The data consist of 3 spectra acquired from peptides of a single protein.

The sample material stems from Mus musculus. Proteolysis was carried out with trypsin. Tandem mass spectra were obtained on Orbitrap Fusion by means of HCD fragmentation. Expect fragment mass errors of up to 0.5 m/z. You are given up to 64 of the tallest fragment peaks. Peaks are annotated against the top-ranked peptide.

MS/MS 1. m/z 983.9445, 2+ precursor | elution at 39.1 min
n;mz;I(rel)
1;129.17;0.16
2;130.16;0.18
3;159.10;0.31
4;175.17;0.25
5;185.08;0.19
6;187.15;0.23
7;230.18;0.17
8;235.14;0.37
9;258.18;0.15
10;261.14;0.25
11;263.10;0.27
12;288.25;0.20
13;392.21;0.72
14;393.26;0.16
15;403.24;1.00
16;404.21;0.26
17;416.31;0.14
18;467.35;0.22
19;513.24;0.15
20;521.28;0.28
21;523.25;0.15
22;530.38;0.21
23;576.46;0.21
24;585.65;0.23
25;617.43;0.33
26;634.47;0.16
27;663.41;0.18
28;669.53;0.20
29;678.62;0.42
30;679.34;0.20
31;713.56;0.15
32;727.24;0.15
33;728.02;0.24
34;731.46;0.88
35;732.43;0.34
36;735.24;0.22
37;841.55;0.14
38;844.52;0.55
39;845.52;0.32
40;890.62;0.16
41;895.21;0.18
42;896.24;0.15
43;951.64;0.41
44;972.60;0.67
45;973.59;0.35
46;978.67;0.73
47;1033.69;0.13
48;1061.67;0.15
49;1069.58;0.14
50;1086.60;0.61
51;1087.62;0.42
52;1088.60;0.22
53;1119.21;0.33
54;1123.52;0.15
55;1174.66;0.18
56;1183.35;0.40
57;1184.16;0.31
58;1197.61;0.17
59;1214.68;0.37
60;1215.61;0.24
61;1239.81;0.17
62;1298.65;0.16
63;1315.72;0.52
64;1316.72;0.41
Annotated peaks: 175.17 y1; 235.14 a2; 263.10 b2; 288.25 y2; 392.21 b3; 393.26 b3 13C; 416.31 y3; 513.24 y4-NH3; 523.25 b4; 530.38 y4; 617.43 y5; 731.46 y6; 732.43 y6 13C; 735.24 b6-H2O; 844.52 y7; 845.52 y7 13C; 972.60 y8; 973.59 y8 13C; 1069.58 y9-NH3; 1086.60 y9; 1087.62 y9 13C; 1123.52 b9; 1197.61 y10-NH3; 1214.68 y10; 1215.61 y10 13C; 1315.72 y11; 1316.72 y11 13C
Possible identities: {"MMEMETQNQINSNQLR": "99%"}

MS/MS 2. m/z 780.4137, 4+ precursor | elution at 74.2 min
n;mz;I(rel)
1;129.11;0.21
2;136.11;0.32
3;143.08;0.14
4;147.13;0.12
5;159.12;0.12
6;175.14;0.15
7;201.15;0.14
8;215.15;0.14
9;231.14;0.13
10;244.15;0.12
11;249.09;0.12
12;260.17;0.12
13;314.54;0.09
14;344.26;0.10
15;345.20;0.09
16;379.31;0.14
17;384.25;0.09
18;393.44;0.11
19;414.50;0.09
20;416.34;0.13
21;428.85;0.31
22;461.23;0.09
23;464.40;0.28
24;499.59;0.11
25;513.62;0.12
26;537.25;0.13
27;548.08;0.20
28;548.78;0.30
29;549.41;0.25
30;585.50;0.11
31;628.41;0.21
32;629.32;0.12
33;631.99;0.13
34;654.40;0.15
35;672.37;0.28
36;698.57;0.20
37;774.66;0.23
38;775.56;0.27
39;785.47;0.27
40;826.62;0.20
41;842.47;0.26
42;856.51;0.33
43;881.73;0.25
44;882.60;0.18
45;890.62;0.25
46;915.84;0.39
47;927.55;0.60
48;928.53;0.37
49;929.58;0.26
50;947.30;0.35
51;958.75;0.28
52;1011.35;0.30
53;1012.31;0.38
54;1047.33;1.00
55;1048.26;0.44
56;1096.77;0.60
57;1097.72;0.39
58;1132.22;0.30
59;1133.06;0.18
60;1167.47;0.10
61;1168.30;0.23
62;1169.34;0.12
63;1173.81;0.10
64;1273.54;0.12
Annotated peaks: 129.11 y1-H2O; 147.13 y1; 393.44 b7++; 416.34 y7++; 428.85 b8++; 464.40 b9++; 549.41 b11++; 631.99 y16+++; 654.40 b6-H2O; 672.37 b6; 698.57 y18+++; 785.47 b7; 826.62 y14++; 856.51 b8; 890.62 y15++; 927.55 b9; 928.53 b9 13C; 947.30 y16++; 1047.33 y18++; 1096.77 y19++; 1132.22 y20++
Possible identities: {"LREADSIAAVAELQQHIAELEIQKEEGK": "99%"}

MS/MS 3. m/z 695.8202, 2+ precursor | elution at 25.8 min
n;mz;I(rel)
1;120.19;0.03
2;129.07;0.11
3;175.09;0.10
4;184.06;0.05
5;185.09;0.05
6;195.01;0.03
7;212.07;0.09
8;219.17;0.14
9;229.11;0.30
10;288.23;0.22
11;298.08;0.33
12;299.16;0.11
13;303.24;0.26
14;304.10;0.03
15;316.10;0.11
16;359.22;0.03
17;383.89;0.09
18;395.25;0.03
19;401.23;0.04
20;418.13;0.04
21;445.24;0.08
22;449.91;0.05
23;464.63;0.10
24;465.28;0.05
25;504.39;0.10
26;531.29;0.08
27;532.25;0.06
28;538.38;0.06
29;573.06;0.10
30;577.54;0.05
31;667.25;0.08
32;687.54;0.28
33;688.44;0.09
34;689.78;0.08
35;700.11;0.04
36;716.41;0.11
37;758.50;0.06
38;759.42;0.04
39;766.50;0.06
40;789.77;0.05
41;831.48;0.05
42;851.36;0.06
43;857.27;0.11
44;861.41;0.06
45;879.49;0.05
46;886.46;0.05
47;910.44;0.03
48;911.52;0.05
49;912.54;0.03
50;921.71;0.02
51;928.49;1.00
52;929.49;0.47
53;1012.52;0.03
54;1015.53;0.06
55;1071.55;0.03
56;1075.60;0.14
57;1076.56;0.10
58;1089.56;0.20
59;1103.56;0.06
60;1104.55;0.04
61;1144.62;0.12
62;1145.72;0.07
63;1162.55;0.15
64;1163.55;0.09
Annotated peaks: 120.19 immonium F; 175.09 y1; 212.07 b2-NH3; 229.11 b2; 288.23 a3; 298.08 b3-H2O; 316.10 b3; 359.22 y3; 445.24 b4-H2O; 464.63 y8++; 538.38 y9++; 716.41 y6; 831.48 y7; 910.44 y8-H2O; 911.52 y8-NH3; 912.54 y8-NH3 13C; 928.49 y8; 929.49 y8 13C; 1015.53 b9-NH3; 1075.60 y9; 1076.56 y9 13C; 1144.62 y10-H2O; 1145.72 y10-H2O 13C; 1162.55 y10; 1163.55 y10 13C
Possible identities: {"NNSFPDENNIAR": "99%"}

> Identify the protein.
Ecotropic viral integration site 5 protein (Evi5, P97366).

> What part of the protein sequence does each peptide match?
NNSFPDENNIAR (495-506), MMEMETQNQINSNQLR (587-602), LREADSIAAVAELQQHIAELEIQKEEGK (652-679).

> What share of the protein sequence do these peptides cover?
Covered residues: 56/809 (7%).